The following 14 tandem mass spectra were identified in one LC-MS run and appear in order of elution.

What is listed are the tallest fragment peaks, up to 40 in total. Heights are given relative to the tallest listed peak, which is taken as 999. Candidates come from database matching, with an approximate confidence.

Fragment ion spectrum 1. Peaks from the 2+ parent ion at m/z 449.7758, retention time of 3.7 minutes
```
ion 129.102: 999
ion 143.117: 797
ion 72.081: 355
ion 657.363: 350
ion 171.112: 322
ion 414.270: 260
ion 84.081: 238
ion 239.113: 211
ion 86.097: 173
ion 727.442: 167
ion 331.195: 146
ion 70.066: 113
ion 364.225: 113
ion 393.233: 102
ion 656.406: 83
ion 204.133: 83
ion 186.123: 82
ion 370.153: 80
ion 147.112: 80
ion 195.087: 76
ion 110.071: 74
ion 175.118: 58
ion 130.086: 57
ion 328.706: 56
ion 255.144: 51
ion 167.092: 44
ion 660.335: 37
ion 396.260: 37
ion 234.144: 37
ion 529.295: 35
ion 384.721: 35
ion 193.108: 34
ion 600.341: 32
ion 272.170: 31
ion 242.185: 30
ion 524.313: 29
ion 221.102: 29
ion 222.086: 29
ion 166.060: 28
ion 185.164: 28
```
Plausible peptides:
1. LKGTVQPR: 90%
Calculated mass: 897.5396 Da; Mass error: -2.8 ppm; Species: Nitrospira moscoviensis; Neutral mass: 897.537 Da
Interpreted peaks: 175.12 (y1); 272.17 (y2); 600.34 (y5); 657.36 (y6); 393.23 (y7^2+); 242.19 (b2); 255.14 (y2-NH3); 384.72 (y7-NH3^2+); 70.07 (immonium P); 72.08 (immonium V); 84.08 (immonium K-NH3); 86.10 (immonium L/I)

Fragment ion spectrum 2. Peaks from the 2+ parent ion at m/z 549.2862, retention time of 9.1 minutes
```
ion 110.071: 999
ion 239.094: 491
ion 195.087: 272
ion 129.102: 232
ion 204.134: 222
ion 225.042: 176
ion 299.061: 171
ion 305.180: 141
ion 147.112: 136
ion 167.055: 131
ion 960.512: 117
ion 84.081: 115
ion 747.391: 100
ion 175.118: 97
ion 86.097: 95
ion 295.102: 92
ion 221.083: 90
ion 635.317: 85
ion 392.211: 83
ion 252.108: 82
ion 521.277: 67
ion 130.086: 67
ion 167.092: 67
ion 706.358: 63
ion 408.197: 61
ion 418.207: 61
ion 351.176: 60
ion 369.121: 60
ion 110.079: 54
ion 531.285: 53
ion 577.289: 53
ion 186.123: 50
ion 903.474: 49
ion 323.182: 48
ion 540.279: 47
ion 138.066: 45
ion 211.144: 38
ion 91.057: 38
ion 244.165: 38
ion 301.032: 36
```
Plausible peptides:
1. HGGVGLNASTGK: 99%
Calculated mass: 1096.5625 Da; Mass error: -4.3 ppm; Species: Nitrospira moscoviensis; Neutral mass: 1096.558 Da
Interpreted peaks: 147.11 (y1); 204.13 (y2); 305.18 (y3); 392.21 (y4); 577.29 (y6); 747.39 (y8); 903.47 (y10); 960.51 (y11); 195.09 (b2); 252.11 (b3); 351.18 (b4); 408.20 (b5); 521.28 (b6); 635.32 (b7); 706.36 (b8); 129.10 (y1-H2O); 130.09 (y1-NH3); 186.12 (y2-H2O); 167.09 (a2); 323.18 (a4); 540.28 (p-H2O^2+); 84.08 (immonium K-NH3); 86.10 (immonium L/I); 110.07 (immonium H)

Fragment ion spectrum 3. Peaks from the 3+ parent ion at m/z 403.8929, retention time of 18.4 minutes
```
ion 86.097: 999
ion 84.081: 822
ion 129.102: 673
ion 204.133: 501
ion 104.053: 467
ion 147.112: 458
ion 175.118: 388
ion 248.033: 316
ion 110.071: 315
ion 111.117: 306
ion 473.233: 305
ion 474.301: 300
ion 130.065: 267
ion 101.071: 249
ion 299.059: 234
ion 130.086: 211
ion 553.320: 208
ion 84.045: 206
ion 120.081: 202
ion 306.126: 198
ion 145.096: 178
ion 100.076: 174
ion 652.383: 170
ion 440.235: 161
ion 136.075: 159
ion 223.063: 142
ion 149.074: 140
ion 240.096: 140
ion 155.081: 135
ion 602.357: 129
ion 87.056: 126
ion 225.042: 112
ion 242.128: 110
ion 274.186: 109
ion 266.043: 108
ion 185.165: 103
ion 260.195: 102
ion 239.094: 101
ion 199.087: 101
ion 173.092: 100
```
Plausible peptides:
1. ATQASVVLQHR: 99%
Calculated mass: 1208.6626 Da; Mass error: -4.7 ppm; Species: Nitrospira moscoviensis; Neutral mass: 1208.657 Da
Interpreted peaks: 175.12 (y1); 440.24 (y3); 553.32 (y4); 652.38 (y5); 173.09 (b2); 155.08 (b2-H2O); 145.10 (a2); 84.05 (immonium Q-NH3); 86.10 (immonium L/I); 101.07 (immonium Q); 110.07 (immonium H)

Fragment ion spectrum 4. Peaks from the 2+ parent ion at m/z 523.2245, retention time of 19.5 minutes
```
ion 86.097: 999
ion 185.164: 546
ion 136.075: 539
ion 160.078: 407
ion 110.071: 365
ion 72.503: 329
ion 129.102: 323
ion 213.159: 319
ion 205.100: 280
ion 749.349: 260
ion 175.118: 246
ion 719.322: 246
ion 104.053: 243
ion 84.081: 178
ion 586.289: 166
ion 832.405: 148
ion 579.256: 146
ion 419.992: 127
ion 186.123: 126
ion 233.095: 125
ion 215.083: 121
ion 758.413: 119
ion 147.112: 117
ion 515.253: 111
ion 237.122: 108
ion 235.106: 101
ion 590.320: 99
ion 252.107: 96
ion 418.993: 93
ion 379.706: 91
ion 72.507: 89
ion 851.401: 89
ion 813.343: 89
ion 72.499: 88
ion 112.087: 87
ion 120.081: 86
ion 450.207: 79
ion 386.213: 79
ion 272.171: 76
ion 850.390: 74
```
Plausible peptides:
1. MTYAEAM[+15.9949]GR: 99%
Calculated mass: 1044.4369 Da; Mass error: -2.3 ppm; Species: Nitrospira moscoviensis; Neutral mass: 1044.434 Da
Interpreted peaks: 175.12 (y1); 450.21 (y4); 579.26 (y5); 813.34 (y7); 233.10 (b2); 386.21 (y4-CH4SO); 515.25 (y5-CH4SO); 586.29 (y6-CH4SO); 749.35 (y7-CH4SO); 215.08 (b2-H2O); 205.10 (a2); 104.05 (immonium M); 112.09 (immonium R-NH3); 136.08 (immonium Y)

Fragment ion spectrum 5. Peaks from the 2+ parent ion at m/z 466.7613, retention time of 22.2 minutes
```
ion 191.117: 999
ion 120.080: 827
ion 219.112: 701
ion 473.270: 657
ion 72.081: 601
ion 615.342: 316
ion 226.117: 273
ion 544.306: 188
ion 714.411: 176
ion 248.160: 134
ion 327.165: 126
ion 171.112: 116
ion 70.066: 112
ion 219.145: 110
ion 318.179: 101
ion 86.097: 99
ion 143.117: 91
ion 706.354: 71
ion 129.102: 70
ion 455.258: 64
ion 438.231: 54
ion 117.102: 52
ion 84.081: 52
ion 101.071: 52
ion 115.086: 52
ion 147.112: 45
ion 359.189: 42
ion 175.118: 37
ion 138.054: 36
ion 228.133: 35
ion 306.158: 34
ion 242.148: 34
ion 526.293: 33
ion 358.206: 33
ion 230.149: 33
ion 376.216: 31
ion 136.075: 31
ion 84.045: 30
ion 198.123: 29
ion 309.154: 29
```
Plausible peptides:
1. AFVAAPQTK: 99%
Calculated mass: 931.5127 Da; Mass error: -5.0 ppm; Species: Nitrospira moscoviensis; Neutral mass: 931.508 Da
Interpreted peaks: 147.11 (y1); 248.16 (y2); 376.22 (y3); 473.27 (y4); 544.31 (y5); 615.34 (y6); 714.41 (y7); 219.11 (b2); 318.18 (b3); 129.10 (y1-H2O); 230.15 (y2-H2O); 358.21 (y3-H2O); 359.19 (y3-NH3); 455.26 (y4-H2O); 228.13 (y4-H2O^2+); 526.29 (y5-H2O); 191.12 (a2); 143.12 (internal VA-CO); 171.11 (internal VA); 198.12 (internal PQ-CO); 226.12 (internal PQ); 242.15 (internal VAA); 309.15 (internal PQT-H2O); 327.17 (internal PQT); 70.07 (immonium P); 72.08 (immonium V); 84.05 (immonium Q-NH3); 84.08 (immonium K-NH3); 101.07 (immonium Q); 120.08 (immonium F)

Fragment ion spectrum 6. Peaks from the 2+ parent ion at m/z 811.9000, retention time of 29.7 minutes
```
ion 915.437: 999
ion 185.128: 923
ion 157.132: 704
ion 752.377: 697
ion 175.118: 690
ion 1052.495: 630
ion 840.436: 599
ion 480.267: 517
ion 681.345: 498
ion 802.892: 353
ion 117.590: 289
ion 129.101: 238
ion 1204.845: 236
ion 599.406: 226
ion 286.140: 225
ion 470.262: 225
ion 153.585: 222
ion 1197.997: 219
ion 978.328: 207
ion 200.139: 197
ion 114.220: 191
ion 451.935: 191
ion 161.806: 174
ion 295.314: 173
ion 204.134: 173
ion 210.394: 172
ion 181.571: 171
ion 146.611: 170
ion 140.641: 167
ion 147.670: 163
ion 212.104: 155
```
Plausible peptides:
1. AIVDATHYASNPAHR: 99%
Calculated mass: 1621.7961 Da; Mass error: -6.6 ppm; Species: Nitrospira moscoviensis; Neutral mass: 1621.785 Da
Interpreted peaks: 175.12 (y1); 480.27 (y4); 681.35 (y6); 752.38 (y7); 915.44 (y8); 1052.50 (y9); 185.13 (b2); 470.26 (b5); 157.13 (a2); 802.89 (p-H2O^2+); 212.10 (internal NP); 286.14 (internal VDA)

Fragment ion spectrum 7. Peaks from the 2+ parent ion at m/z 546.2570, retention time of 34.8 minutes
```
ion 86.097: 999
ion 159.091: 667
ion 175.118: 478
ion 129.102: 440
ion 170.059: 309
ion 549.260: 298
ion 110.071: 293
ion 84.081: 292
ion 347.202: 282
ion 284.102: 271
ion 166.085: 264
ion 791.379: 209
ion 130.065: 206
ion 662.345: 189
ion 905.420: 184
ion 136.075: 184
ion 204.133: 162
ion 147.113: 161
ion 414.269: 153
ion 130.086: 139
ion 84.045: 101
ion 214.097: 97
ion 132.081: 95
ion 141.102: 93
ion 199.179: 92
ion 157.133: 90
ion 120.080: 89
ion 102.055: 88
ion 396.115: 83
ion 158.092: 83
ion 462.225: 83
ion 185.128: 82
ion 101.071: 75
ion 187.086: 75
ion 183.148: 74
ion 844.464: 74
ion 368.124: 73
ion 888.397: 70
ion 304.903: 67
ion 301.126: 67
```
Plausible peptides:
1. WNELSDATR: 99%
Calculated mass: 1090.5043 Da; Mass error: -4.5 ppm; Species: Nitrospira moscoviensis; Neutral mass: 1090.499 Da
Interpreted peaks: 175.12 (y1); 347.20 (y3); 462.23 (y4); 549.26 (y5); 662.35 (y6); 791.38 (y7); 905.42 (y8); 301.13 (b2); 158.09 (y1-NH3); 888.40 (y8-NH3); 284.10 (b2-NH3); 84.05 (immonium E-H2O); 86.10 (immonium L/I); 102.06 (immonium E); 159.09 (immonium W)

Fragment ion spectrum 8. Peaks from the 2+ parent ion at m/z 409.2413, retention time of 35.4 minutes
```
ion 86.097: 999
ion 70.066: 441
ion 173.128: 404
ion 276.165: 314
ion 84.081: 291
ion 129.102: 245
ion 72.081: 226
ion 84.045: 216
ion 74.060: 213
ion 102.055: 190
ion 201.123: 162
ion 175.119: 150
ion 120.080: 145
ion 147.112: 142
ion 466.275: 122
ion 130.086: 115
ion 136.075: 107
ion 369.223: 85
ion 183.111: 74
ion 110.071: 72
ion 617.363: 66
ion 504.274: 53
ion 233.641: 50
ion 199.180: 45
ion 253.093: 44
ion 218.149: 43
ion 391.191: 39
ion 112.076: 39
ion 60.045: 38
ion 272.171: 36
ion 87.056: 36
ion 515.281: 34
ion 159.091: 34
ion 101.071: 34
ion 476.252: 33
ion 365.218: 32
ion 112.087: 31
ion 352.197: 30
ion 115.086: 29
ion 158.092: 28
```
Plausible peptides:
1. SLLLDTR: 99%
Calculated mass: 816.4705 Da; Mass error: -3.0 ppm; Species: Nitrospira moscoviensis; Neutral mass: 816.468 Da
Interpreted peaks: 175.12 (y1); 276.17 (y2); 391.19 (y3); 504.27 (y4); 617.36 (y5); 201.12 (b2); 158.09 (y1-NH3); 183.11 (b2-H2O); 60.05 (a1); 173.13 (a2); 74.06 (immonium T); 86.10 (immonium L/I); 112.09 (immonium R-NH3)

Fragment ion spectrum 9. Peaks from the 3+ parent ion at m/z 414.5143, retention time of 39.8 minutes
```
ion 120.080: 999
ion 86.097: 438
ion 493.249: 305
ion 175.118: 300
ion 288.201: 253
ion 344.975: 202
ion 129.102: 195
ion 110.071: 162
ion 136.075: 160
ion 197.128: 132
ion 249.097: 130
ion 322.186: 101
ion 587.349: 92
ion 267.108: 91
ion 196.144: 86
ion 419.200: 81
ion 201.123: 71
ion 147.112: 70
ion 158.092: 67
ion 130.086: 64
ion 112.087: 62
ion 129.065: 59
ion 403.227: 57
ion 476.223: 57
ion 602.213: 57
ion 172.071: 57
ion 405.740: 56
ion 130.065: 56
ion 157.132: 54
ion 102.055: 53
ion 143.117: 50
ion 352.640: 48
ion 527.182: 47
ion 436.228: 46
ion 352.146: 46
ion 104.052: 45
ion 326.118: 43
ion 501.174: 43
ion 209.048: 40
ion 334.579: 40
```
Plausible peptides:
1. EHYDGFGNFR: 99%
Calculated mass: 1240.5261 Da; Mass error: -4.1 ppm; Species: Nitrospira moscoviensis; Neutral mass: 1240.521 Da
Interpreted peaks: 175.12 (y1); 322.19 (y2); 436.23 (y3); 493.25 (y4); 267.11 (b2); 602.21 (b5); 158.09 (y1-NH3); 419.20 (y3-NH3); 476.22 (y4-NH3); 249.10 (b2-H2O); 527.18 (b4-H2O); 102.06 (a1); 172.07 (internal GN); 110.07 (immonium H); 112.09 (immonium R-NH3); 120.08 (immonium F); 136.08 (immonium Y)

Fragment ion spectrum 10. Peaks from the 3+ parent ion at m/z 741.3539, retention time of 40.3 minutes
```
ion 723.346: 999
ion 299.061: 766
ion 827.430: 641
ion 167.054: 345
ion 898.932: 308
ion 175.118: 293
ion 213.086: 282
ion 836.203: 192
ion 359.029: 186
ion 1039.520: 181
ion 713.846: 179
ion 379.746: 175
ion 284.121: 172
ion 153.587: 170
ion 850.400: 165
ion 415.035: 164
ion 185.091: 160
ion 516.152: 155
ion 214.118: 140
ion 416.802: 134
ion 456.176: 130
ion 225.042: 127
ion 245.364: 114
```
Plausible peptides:
1. AAAPDPSWSGDKPDPGTSAAPAR: 90%
Calculated mass: 2221.0400 Da; Mass error: -0.0 ppm; Species: Nitrospira moscoviensis; Neutral mass: 2221.040 Da
Interpreted peaks: 175.12 (y1); 827.43 (y9); 1039.52 (y11); 713.85 (y15^2+); 850.40 (y17^2+); 898.93 (y18^2+); 214.12 (b3); 284.12 (internal APD)

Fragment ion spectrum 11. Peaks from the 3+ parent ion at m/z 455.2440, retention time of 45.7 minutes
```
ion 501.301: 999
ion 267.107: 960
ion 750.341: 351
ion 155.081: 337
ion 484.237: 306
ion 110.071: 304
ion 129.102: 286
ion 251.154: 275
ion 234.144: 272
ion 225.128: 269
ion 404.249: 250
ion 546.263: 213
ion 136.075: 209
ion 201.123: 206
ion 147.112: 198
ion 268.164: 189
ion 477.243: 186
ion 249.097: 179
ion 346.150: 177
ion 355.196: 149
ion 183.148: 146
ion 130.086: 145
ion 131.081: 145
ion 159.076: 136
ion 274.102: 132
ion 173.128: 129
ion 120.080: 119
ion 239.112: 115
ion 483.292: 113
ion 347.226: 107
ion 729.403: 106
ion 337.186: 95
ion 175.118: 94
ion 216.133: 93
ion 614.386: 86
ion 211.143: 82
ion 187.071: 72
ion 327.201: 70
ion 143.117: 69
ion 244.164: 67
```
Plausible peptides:
1. HEPISADLPGLSK: 99%
Calculated mass: 1362.7143 Da; Mass error: -3.0 ppm; Species: Nitrospira moscoviensis; Neutral mass: 1362.710 Da
Interpreted peaks: 147.11 (y1); 234.14 (y2); 347.23 (y3); 404.25 (y4); 501.30 (y5); 251.15 (y5^2+); 614.39 (y6); 729.40 (y7); 267.11 (b2); 477.24 (b4); 750.34 (b7); 129.10 (y1-H2O); 130.09 (y1-NH3); 216.13 (y2-H2O); 483.29 (y5-H2O); 249.10 (b2-H2O); 346.15 (b3-H2O); 546.26 (b5-H2O); 239.11 (a2); 131.08 (internal SA-CO); 155.08 (internal PG); 159.08 (internal SA); 173.13 (internal IS-CO); 183.15 (internal PI-CO); 187.07 (internal AD); 201.12 (internal IS); 211.14 (internal PI); 268.16 (internal LPG); 274.10 (internal SAD); 355.20 (internal PGLS); 484.24 (internal PISAD); 110.07 (immonium H)

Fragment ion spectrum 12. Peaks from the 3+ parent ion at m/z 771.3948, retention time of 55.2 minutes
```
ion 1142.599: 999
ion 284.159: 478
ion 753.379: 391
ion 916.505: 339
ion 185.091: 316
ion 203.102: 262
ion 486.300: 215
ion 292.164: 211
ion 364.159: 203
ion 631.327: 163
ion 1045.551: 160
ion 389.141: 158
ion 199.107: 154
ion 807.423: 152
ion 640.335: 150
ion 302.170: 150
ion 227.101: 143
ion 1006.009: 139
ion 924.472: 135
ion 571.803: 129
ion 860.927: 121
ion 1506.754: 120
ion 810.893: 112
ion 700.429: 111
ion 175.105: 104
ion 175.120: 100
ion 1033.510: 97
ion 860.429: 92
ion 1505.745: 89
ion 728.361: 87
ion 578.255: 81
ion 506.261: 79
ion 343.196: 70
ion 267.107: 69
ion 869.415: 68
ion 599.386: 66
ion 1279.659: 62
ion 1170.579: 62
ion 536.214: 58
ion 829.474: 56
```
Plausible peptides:
1. TTVYKVDPEHPESETLPTLR: 99%
Calculated mass: 2311.1696 Da; Mass error: -3.0 ppm; Species: Nitrospira moscoviensis; Neutral mass: 2311.163 Da
Interpreted peaks: 175.12 (y1); 486.30 (y4); 599.39 (y5); 700.43 (y6); 829.47 (y7); 916.51 (y8); 1045.55 (y9); 1142.60 (y10); 571.80 (y10^2+); 1279.66 (y11); 640.34 (y11^2+); 1505.75 (y13); 753.38 (y13^2+); 810.89 (y14^2+); 860.43 (y15^2+); 924.47 (y16^2+); 1006.01 (y17^2+); 203.10 (b2); 302.17 (b3); 807.42 (b7); 1033.51 (b9); 1170.58 (b10); 631.33 (y11-H2O^2+); 185.09 (b2-H2O); 284.16 (b3-H2O); 175.11 (a2); 199.11 (internal PT); 227.10 (internal PE); 267.11 (internal EH); 292.16 (internal YK); 343.20 (internal KVD); 364.16 (internal PEH); 506.26 (internal YKVD); 860.93 (y15^2+ 13C); 1506.75 (y13 13C)

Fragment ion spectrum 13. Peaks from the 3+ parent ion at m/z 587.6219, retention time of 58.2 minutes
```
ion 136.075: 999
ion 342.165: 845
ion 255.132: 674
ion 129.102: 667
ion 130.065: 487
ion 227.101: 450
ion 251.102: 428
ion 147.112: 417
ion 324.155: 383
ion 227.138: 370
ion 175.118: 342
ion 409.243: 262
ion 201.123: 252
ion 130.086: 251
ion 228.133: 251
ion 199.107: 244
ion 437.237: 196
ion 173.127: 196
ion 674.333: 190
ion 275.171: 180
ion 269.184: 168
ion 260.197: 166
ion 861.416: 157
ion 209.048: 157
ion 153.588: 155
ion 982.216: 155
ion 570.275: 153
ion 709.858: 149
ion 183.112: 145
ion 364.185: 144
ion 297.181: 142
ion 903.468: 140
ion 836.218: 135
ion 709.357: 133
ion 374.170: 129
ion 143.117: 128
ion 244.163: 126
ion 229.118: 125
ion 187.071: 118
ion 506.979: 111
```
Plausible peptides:
1. VQGEPEFLWERDGAK: 90%
Calculated mass: 1759.8529 Da; Mass error: -5.1 ppm; Species: Nitrospira moscoviensis; Neutral mass: 1759.844 Da
Interpreted peaks: 147.11 (y1); 275.17 (y3); 861.42 (y7); 674.33 (y11^2+); 228.13 (b2); 129.10 (y1-H2O); 130.09 (y1-NH3); 201.12 (y2-NH3)

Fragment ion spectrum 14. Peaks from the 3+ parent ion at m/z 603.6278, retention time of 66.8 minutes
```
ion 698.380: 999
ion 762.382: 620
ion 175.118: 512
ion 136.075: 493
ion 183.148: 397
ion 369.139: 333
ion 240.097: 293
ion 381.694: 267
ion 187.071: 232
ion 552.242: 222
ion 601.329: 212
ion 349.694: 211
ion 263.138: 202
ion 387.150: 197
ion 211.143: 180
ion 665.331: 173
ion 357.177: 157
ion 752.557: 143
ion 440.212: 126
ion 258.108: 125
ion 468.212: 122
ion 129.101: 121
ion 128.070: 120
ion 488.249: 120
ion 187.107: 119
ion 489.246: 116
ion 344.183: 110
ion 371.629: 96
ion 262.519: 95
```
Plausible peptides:
1. EQEVYVGELPLM[+15.9949]TER: 90%
Calculated mass: 1807.8662 Da; Mass error: -2.6 ppm; Species: Nitrospira moscoviensis; Neutral mass: 1807.862 Da
Interpreted peaks: 175.12 (y1); 552.24 (y4); 665.33 (y5); 762.38 (y6); 381.69 (y6^2+); 258.11 (b2); 387.15 (b3); 488.25 (y4-CH4SO); 601.33 (y5-CH4SO); 698.38 (y6-CH4SO); 349.69 (y6-CH4SO^2+); 240.10 (b2-H2O); 369.14 (b3-H2O); 468.21 (b4-H2O); 183.15 (internal LP-CO); 187.07 (internal GE); 211.14 (internal LP); 263.14 (internal VY); 357.18 (internal QEV); 136.08 (immonium Y)

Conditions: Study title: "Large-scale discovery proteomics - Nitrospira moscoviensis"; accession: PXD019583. Origin (species): Nitrospira moscoviensis. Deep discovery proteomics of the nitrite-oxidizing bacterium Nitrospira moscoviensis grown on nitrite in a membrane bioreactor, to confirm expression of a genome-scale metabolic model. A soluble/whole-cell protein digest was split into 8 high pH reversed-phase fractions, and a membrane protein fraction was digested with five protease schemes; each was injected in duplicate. Peptides were produced with trypsin as the protease. MS used: Q Exactive.